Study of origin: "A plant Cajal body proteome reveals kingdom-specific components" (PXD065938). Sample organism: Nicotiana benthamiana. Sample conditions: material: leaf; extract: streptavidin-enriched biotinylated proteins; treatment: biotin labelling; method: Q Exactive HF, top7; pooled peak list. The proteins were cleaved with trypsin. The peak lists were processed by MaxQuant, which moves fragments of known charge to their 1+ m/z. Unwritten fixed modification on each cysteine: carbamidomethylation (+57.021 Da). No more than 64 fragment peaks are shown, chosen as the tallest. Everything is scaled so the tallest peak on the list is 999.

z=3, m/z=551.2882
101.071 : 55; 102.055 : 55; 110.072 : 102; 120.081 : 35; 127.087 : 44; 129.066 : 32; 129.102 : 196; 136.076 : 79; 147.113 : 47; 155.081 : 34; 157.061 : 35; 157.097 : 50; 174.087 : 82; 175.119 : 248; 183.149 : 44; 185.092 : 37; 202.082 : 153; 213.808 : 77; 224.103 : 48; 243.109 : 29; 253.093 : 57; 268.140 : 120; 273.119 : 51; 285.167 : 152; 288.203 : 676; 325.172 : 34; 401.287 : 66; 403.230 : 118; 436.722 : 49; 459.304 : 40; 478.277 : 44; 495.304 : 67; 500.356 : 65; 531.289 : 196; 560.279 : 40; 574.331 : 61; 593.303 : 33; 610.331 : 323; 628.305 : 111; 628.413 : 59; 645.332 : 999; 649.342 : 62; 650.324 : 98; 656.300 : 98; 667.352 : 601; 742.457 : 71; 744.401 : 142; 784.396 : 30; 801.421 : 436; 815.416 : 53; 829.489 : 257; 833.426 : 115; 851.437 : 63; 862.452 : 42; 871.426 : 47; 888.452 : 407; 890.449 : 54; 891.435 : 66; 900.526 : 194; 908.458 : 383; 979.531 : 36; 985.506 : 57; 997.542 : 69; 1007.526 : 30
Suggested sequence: QRPIDGPSGVNQDLR
Reliability: 99%
Modifications: none; Monoisotopic mass: 1650.8438 Da; Precursor error: -0.6 ppm; From protein: Protein HIGH CHLOROPHYLL FLUORESCENCE PHENOTYPE 173, chloroplastic (LOC107798218, A0A1S4AJS7); Measured neutral mass: 1650.843 Da
Labelled peaks:
101.071 : 55 [a1]; 102.055 : 55 [?]; 110.072 : 102 [?]; 120.081 : 35 [?]; 127.087 : 44 [int GP-CO]; 129.066 : 32 [?]; 129.102 : 196 [int GV-CO]; 136.076 : 79 [?]; 147.113 : 47 [?]; 155.081 : 34 [int GP]; 157.061 : 35 [?]; 157.097 : 50 [int GV]; 174.087 : 82 [?]; 175.119 : 248 [y1]; 183.149 : 44 [?]; 185.092 : 37 [int PS]; 202.082 : 153 [?]; 213.808 : 77 [?]; 224.103 : 48 [?]; 243.109 : 29 [int NQ]; 253.093 : 57 [?]; 268.140 : 120 [b2-NH3]; 273.119 : 51 [?]; 285.167 : 152 [b2]; 288.203 : 676 [y2]; 325.172 : 34 [b6-H2O++]; 401.287 : 66 [?]; 403.230 : 118 [y3]; 436.722 : 49 [?]; 459.304 : 40 [?]; 478.277 : 44 [b4-NH3]; 495.304 : 67 [b4]; 500.356 : 65 [?]; 531.289 : 196 [y4]; 560.279 : 40 [?]; 574.331 : 61 [?]; 593.303 : 33 [b5-NH3]; 610.331 : 323 [b5]; 628.305 : 111 [y5-NH3]; 628.413 : 59 [?]; 645.332 : 999 [y5]; 649.342 : 62 [b6-H2O]; 650.324 : 98 [b6-NH3]; 656.300 : 98 [?]; 667.352 : 601 [b6]; 742.457 : 71 [?]; 744.401 : 142 [y6]; 784.396 : 30 [y7-NH3]; 801.421 : 436 [y7]; 815.416 : 53 [?]; 829.489 : 257 [?]; 833.426 : 115 [b8-H2O]; 851.437 : 63 [b8]; 862.452 : 42 [?]; 871.426 : 47 [y8-NH3]; 888.452 : 407 [y8]; 890.449 : 54 [b9-H2O]; 891.435 : 66 [b9-NH3]; 900.526 : 194 [?]; 908.458 : 383 [b9]; 979.531 : 36 [a10]; 985.506 : 57 [y9]; 997.542 : 69 [?]; 1007.526 : 30 [b10]